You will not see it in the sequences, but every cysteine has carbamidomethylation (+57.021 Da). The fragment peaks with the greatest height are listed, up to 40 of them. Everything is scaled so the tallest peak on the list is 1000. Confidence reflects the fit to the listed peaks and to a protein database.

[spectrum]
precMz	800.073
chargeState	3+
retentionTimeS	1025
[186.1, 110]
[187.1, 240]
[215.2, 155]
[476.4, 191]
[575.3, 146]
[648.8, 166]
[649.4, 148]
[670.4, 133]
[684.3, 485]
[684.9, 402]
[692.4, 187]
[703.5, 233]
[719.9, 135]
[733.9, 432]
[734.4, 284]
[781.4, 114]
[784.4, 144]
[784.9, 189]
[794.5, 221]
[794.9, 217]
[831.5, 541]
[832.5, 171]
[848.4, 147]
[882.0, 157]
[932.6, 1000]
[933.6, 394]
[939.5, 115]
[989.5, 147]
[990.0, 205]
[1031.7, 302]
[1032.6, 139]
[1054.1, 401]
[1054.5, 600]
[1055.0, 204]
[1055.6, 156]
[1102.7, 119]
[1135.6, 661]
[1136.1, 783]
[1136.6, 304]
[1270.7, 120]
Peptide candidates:
  KYETDRYPNEAVTGAQVTVTR 99%
Modifications: none
Elemental formula: C103H164N30O36
Explained intensity: 53%
Bond coverage: 10 of 20
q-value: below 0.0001
From protein: Small ribosomal subunit protein eS8 (rps8e, A9A203)
Protein positions: 26-46
Species: Nitrosopumilus maritimus
Annotated peaks:
476.4: y4
575.3: y5
703.5: y6
831.5: y8
932.6: y9
1031.7: y10
1102.7: y11
989.5: y18^2
1054.1: y19^2
1135.6: y20^2
648.8: b10^2
684.3: b11^2
733.9: b12^2
784.4: b13^2
848.4: b15^2
832.5: y8+i
933.6: y9+i
1032.6: y10+i

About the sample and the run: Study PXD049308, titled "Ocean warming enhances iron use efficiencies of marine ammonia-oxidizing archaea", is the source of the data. Taxonomy: Nitrosopumilus maritimus SCM1. The sample: strain: SCM1; material: whole cells; medium: trace metal clean medium with 1 mM ammonia. Enzyme: trypsin. Spectra from Orbitrap Fusion. Low-resolution MS/MS; allow 0.5 m/z on fragment masses.